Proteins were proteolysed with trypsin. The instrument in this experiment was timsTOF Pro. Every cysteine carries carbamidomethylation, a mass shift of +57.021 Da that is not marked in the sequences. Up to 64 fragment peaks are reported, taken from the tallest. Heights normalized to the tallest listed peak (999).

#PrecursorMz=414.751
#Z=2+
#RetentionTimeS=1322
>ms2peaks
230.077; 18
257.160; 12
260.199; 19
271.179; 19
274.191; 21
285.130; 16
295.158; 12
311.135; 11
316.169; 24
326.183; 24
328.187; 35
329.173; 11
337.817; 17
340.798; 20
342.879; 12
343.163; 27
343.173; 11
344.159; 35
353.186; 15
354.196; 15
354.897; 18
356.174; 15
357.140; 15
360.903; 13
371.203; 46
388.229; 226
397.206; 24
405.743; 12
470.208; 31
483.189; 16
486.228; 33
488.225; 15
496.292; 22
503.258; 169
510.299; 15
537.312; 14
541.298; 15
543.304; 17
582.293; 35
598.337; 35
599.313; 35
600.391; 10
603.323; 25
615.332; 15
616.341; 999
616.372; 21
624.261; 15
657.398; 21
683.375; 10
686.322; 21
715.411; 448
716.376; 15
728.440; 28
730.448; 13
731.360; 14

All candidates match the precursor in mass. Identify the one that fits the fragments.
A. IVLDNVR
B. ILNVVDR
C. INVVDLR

A, peptide IVLDNVR. Matched b and y ions: 5 for A, 1 for B and 2 for C.

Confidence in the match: high
Matched peaks: y2 (274.191); y3 (388.229); y4 (503.258); y5 (616.341); y6 (715.411); y2-NH3 (257.160); y3-NH3 (371.203); y4-NH3 (486.228); y5-H2O (598.337); y5-NH3 (599.313); precursor-H2O++ (405.743); internal-DN (230.077); internal-VLD (328.187); internal-LDN (343.163)